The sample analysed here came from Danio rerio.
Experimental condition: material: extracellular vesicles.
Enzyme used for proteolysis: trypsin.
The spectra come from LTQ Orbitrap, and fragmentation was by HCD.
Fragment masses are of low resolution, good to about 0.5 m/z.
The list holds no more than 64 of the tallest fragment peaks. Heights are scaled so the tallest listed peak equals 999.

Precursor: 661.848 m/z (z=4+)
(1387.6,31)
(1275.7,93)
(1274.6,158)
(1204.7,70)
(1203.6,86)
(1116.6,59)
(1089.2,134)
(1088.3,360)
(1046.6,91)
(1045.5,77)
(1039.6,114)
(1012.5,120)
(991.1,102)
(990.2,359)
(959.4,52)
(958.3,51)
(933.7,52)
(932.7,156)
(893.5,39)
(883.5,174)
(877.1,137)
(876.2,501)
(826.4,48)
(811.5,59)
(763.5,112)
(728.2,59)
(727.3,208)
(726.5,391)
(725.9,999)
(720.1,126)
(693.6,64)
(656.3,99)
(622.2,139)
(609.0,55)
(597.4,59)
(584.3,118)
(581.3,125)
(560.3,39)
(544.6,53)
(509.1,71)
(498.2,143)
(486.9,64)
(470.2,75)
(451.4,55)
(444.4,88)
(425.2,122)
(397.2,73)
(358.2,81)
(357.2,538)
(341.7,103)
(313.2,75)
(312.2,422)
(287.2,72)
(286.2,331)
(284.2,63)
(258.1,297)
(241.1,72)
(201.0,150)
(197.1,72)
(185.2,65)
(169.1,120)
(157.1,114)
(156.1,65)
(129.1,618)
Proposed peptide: [Carbamidomethyl]-VEALPVDLPEHIASASFETHAVVR
Certainty: 65%
Other possibilities: VE[Carbamidomethyl]ALPVDLPEHIASASFETHAVVR [15%]
Taxon: Danio rerio
Precursor neutral mass: 2643.363 Da
Marked peaks, assuming the first: 129.1 -> a1 | 157.1 -> b1 | 258.1 -> a2 | 286.2 -> b2 | 341.7 -> y6^2 | 357.2 -> b3 | 358.2 -> b3 iso1 | 444.4 -> y4 | 470.2 -> b4 | 509.1 -> y14^3 | 581.3 -> y5 | 584.3 -> y16^3 | 622.2 -> y17^3 | 693.6 -> y19^3 | 725.9 -> y20^3 | 811.5 -> y7 | 876.2 -> y16^2 | 932.7 -> y17^2 | 990.2 -> y18^2 | 1039.6 -> y19^2 | 1045.5 -> y9 | 1088.3 -> y20^2 | 1116.6 -> y10 | 1203.6 -> y11 | 1204.7 -> y11 iso1 | 1274.6 -> y12 | 1275.7 -> y12 iso1 | 1387.6 -> y13